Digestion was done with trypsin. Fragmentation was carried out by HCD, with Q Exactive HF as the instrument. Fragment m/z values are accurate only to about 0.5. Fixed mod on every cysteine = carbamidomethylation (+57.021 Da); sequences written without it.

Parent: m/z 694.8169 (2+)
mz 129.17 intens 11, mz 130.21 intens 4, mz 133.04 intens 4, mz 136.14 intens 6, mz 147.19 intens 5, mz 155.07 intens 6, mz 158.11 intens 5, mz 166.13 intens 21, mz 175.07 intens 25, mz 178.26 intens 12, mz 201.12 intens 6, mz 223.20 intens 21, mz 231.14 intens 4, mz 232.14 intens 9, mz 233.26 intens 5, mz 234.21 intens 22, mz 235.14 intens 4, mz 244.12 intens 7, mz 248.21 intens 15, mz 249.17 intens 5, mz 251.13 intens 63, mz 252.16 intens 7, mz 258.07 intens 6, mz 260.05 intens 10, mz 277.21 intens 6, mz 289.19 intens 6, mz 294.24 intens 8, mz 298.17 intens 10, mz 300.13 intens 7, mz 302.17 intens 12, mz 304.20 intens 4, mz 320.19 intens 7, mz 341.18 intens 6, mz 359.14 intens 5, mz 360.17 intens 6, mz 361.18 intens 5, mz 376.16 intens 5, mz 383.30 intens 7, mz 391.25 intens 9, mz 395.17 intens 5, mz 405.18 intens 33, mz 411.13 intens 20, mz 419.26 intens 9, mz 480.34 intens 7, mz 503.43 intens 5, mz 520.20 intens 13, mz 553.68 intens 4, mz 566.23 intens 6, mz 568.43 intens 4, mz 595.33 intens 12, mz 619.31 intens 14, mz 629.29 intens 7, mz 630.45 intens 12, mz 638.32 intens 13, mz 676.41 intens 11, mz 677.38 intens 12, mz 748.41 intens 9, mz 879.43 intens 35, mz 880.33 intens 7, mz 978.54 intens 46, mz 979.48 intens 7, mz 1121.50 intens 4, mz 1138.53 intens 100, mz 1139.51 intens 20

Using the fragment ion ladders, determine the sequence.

Neutral precursor mass: 1387.619 Da, from m/z 694.8169 at charge 2+.

Stepping through the y ions from the C-terminus, beginning from water plus a proton (19.018):
y1 175.07: +156.05 = R
y2 304.20: +129.13 = E
y3 405.18: +100.98 = T
y4 520.20: +115.02 = D
y5 619.31: +99.11 = V
y6 748.41: +129.10 = E
y7 879.43: +131.02 = M
y8 978.54: +99.11 = V
y9 1138.53: +159.99 = C(+57.02)
The last y ion falls 250.10 short of MH+, which corresponds to a gap, perhaps H + L/I, or S + Y

Start at 1.007 (a proton) and follow the b series from the N-terminus:
b2 251.13: +250.12 = a gap, perhaps H + L/I, or S + Y
b3 411.13: +160.00 = C(+57.02)

The steps fix [250.12]CVMEVDTER, where a mass stands for residues that they leave open.

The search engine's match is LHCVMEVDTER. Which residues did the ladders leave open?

LH accounts for the 250.12 gap (calc. 250.143).
Calculated mass 1387.622 Da; observed 1387.619 Da.

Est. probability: 99%
Peak assignments: {"175.07": "y1", "304.20": "y2", "405.18": "y3", "520.20": "y4", "619.31": "y5", "748.41": "y6", "879.43": "y7", "978.54": "y8", "1138.53": "y9", "638.32": "y10^2", "251.13": "b2", "411.13": "b3", "158.11": "y1-NH3", "1121.50": "y9-NH3", "223.20": "a2", "383.30": "a3", "880.33": "y7 13C", "979.48": "y8 13C", "1139.51": "y9 13C"}